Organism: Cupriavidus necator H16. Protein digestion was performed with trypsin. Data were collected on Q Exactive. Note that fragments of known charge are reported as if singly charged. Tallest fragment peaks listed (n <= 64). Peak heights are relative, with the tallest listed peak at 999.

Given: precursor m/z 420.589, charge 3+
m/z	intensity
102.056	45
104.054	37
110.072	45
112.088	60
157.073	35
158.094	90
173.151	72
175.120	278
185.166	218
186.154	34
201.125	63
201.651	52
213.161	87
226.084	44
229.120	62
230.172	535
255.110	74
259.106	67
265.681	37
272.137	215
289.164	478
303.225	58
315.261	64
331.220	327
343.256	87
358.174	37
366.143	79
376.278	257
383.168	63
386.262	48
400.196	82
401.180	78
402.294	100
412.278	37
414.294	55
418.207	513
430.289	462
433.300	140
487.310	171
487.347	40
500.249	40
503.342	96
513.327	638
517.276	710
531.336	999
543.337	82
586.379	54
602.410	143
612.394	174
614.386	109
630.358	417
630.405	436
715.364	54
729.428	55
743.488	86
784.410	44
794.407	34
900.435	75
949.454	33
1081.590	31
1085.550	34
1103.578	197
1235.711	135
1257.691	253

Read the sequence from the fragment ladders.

Precursor (3+) at m/z 420.589: neutral mass 1258.745 Da.

Take water plus a proton (19.018) as the start and read the y series from the C-terminus:
y1 175.120: +156.102 = R
y2 289.164: +114.044 = N
y3 418.207: +129.043 = E
y4 517.276: +99.069 = V
y5 630.358: +113.082 = L/I
y6 729.428: +99.070 = V
Spacing between the final y ion and MH+: 530.32 = unidentified residues

b ladder, read from the N-terminal end, beginning with a proton (1.007):
b1 331.220: +330.213 = T with the terminal +229.16
b2 430.289: +99.069 = V
b3 531.336: +101.047 = T
b4 630.405: +99.069 = V
b5 743.488: +113.083 = L/I

(tmt)-TVTVLVENR matches; calculated mass 1258.745 Da. Note that the steps do not separate L from I.

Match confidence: confident, 99%
Fragment ions:
  102.056 E immonium
  112.088 R-NH3 immonium
  158.094 y1-NH3
  175.120 y1
  185.166 int(VL-CO)
  201.125 int(VT)
  213.161 int(VL)
  229.120 int(VE)
  230.172 cleaved tag
  272.137 y2-NH3
  289.164 y2
  303.225 a1
  331.220 b1
  400.196 y3-H2O
  401.180 y3-NH3
  402.294 a2
  412.278 b2-H2O
  418.207 y3
  430.289 b2
  500.249 y4-NH3
  503.342 a3
  513.327 b3-H2O
  517.276 y4
  531.336 b3
  602.410 a4
  612.394 b4-H2O
  630.358 y5
  630.405 b4
  729.428 y6
  743.488 b5